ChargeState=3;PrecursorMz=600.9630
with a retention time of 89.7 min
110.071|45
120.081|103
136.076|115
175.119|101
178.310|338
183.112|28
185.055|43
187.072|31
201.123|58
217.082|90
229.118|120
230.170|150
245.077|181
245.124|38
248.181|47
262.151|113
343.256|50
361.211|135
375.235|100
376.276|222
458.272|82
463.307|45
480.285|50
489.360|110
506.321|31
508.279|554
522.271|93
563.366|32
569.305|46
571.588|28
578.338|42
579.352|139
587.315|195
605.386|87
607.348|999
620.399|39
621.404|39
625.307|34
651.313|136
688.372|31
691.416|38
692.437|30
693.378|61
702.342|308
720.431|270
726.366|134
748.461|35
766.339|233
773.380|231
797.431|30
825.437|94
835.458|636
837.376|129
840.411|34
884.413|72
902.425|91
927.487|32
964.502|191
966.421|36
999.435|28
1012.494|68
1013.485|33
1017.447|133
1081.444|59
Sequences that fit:
1. [TMT6plex]-MFVLDEADEM[Oxidation]LSR | 99%
Modified residues: a TMT 6/10/11-plex tag on the N-terminus and oxidation on M10 | Chemical formula: C74[13C]4H126N17[15N]O26S2 | Error: +1.9 ppm | Bond coverage: 12 of 12 | Measured neutral mass: 1799.867 Da
Labelled peaks:
110.071|45 <n/a>
120.081|103 <imm F>
136.076|115 <n/a>
175.119|101 <y1>
178.310|338 <n/a>
183.112|28 <internal-LS-H2O>
185.055|43 <n/a>
187.072|31 <internal-AD>
201.123|58 <internal-LS>
217.082|90 <internal-DE-CO>
229.118|120 <internal-LD>
230.170|150 <intact tag>
245.077|181 <internal-DE>
245.124|38 <y2-NH3>
248.181|47 <n/a>
262.151|113 <y2>
343.256|50 <n/a>
361.211|135 <b1>
375.235|100 <y3>
376.276|222 <n/a>
458.272|82 <y4-CH4SO>
463.307|45 <n/a>
480.285|50 <a2>
489.360|110 <n/a>
506.321|31 <n/a>
508.279|554 <b2>
522.271|93 <y4>
563.366|32 <n/a>
569.305|46 <n/a>
571.588|28 <n/a>
578.338|42 <n/a>
579.352|139 <a3>
587.315|195 <y5-CH4SO>
605.386|87 <n/a>
607.348|999 <b3>
620.399|39 <n/a>
621.404|39 <n/a>
625.307|34 <n/a>
651.313|136 <y5>
688.372|31 <n/a>
691.416|38 <n/a>
692.437|30 <a4>
693.378|61 <n/a>
702.342|308 <y6-CH4SO>
720.431|270 <b4>
726.366|134 <n/a>
748.461|35 <n/a>
766.339|233 <y6>
773.380|231 <y7-CH4SO>
797.431|30 <n/a>
825.437|94 <n/a>
835.458|636 <b5>
837.376|129 <y7>
840.411|34 <n/a>
884.413|72 <n/a>
902.425|91 <y8-CH4SO>
927.487|32 <n/a>
964.502|191 <b6>
966.421|36 <y8>
999.435|28 <n/a>
1012.494|68 <n/a>
1013.485|33 <n/a>
1017.447|133 <y9-CH4SO>
1081.444|59 <y9>

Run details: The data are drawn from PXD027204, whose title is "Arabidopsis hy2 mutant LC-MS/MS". Origin (species): Arabidopsis thaliana. Sample details: strain: Col-4; material: seedlings; genotype: wild type; medium: half-strength Murashige and Skoog, 1% sucrose, agar; fraction: 5. Protease for the digest: trypsin. Fragmentation by HCD; spectra measured on Orbitrap Fusion Lumos.